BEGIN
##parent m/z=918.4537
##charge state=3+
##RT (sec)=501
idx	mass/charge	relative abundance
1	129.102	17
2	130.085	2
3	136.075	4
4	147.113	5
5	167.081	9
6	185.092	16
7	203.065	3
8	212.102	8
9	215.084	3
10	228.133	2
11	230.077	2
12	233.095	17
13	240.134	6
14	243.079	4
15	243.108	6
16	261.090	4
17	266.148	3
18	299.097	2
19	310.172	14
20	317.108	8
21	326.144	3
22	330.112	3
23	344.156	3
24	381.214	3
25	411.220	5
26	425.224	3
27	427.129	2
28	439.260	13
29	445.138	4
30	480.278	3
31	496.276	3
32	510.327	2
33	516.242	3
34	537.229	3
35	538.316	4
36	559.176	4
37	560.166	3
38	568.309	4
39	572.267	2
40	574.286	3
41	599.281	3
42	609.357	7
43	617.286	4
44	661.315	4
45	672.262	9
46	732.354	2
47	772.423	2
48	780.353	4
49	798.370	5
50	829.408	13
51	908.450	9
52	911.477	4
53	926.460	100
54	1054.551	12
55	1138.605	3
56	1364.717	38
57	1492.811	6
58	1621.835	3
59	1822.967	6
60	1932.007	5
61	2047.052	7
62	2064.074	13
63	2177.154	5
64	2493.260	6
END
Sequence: EMSDNLNQTVEKPNVKPPASYTYK (confidence 99%)
Modifications: none
Theoretical neutral mass: 2752.3378 Da
Precursor error: +0.5 ppm
Explained intensity: 76%
Cleavages seen: 14 of 23
Residues the ladder does not order: E1-M2, S3-N5, N7-E11, P13-V15
Peaks accounted for:
- y1, 147.11
- y2, 310.17
- y3, 411.22
- y4, 574.29
- y5, 661.32
- y6, 732.35
- y7, 829.41
- y8, 926.46
- y9, 1054.55
- y12, 1364.72
- y13, 1492.81
- y18, 2064.07
- y19, 2177.15
- y22, 2493.26
- b2, 261.09
- y1-H2O, 129.10
- y1-NH3, 130.09
- y8-H2O, 908.45
- y10-H2O++, 568.31
- y17-H2O, 1932.01
- y18-NH3, 2047.05
- b2-H2O, 243.08
- b3-H2O, 330.11
- b4-H2O, 445.14
- b5-H2O, 559.18
- b5-NH3, 560.17
- b6-H2O, 672.26
- a2, 233.10
- internal-SD, 203.07
- internal-PN, 212.10
- internal-NL, 228.13
- internal-DN, 230.08
- internal-NQ, 243.11
- internal-PPA, 266.15
- internal-SDN-H2O, 299.10
- internal-SDN, 317.11
- internal-NQT-H2O, 326.14
- internal-NQT, 344.16
- internal-PPASY, 516.24
- immonium Y, 136.08

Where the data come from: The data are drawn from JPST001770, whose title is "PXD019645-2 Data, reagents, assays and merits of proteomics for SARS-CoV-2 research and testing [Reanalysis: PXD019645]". Proteolysis: trypsin. Spectra were acquired on Orbitrap Fusion Lumos.